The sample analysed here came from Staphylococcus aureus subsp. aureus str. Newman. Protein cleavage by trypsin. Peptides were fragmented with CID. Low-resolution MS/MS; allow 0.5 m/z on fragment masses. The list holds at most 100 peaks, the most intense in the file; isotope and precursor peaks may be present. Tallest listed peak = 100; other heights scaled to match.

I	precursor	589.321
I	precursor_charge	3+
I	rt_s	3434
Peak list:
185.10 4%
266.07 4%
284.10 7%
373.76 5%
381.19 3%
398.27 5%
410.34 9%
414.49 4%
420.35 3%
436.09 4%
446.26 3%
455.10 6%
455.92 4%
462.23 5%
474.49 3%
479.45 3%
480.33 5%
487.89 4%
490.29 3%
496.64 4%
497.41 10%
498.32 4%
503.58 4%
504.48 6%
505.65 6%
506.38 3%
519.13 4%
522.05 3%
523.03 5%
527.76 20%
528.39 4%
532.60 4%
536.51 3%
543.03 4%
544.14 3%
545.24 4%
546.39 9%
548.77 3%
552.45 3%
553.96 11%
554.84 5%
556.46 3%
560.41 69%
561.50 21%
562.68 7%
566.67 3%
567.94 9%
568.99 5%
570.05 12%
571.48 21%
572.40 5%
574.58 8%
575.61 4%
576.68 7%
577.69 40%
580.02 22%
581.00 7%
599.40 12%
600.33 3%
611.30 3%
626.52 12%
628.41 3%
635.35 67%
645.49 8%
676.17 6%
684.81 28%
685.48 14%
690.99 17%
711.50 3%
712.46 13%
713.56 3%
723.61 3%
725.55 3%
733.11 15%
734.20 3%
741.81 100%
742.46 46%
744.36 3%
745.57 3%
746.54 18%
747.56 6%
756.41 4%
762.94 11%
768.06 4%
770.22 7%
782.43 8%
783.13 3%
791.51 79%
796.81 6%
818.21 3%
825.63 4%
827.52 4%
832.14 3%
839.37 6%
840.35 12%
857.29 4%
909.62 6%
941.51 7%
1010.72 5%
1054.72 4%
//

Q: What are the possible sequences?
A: SPVNVMQTYTVK[+8.0142]PGTK[+8.0142]
Estimated probability: 0.99

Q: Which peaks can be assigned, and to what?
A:
b2	185.10
b4	398.27
y4	410.34
b5	497.41
b5 13C	498.32
y5	546.39
y15(3+)	560.41
y10(2+)	570.05
y11-18(2+)	626.52
y11(2+)	635.35
y6	645.49
y12(2+)	684.81
y13-18(2+)	733.11
y13(2+)	741.81
y7	746.54
y7 13C	747.56
b7	756.41
y14(2+)	791.51
y15(2+)	840.35
y8	909.62
y9	1010.72

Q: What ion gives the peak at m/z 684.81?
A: m/z 684.81, ion y12(2+), the last 12 residues (VMQTYTVKPGTK), charge 2+.